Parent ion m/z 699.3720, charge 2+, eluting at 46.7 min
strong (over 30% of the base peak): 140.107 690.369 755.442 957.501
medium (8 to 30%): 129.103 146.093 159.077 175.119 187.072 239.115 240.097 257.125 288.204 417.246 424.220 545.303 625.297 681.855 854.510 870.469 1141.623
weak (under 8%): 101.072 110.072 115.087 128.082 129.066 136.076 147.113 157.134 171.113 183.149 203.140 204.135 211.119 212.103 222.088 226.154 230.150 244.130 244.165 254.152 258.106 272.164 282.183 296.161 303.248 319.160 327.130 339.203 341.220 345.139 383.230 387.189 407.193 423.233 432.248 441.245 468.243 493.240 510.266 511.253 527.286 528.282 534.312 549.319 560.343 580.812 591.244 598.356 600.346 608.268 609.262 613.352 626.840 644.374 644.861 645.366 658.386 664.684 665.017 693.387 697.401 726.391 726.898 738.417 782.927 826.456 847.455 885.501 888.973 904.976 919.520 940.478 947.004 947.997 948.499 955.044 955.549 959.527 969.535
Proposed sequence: QQK[+56.0262]SDPIQEIR
Estimated confidence: 0.90
Monoisotopic mass: 1396.7310 Da
Precursor error: -1.1 ppm
Backbone bonds with an ion: 9 of 10
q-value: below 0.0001
Protein match: Endoplasmic reticulum resident protein 44 (ERP44, Q9BS26)
Taxon: Homo sapiens
Observed mass: 1396.729 Da
Order not fixed by the main ion series: none
Fragment matches:
175.12: y1
288.20: y2
417.25: y3
545.30: y4
658.39: y5
755.44: y6
870.47: y7
957.50: y8
1141.62: y9
257.13: b2
441.25: b3
528.28: b4
738.42: y6-NH3
940.48: y8-NH3
239.12: b2-H2O
240.10: b2-NH3
423.23: b3-H2O
424.22: b3-NH3
510.27: b4-H2O
511.25: b4-NH3
625.30: b5-H2O
101.07: a1
690.37: precursor-H2O(2+)
339.20: internal PIQ
387.19: internal K[+56.0262]SD
468.24: internal PIQE

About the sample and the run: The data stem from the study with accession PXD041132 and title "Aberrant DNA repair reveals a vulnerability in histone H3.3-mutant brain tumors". Sample from Homo sapiens. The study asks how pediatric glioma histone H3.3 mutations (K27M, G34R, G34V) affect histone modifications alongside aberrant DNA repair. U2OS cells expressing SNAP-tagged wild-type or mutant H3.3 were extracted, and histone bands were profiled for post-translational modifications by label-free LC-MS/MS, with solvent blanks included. The sample was digested using trypsin. Spectra were recorded on Q Exactive HF using HCD fragmentation.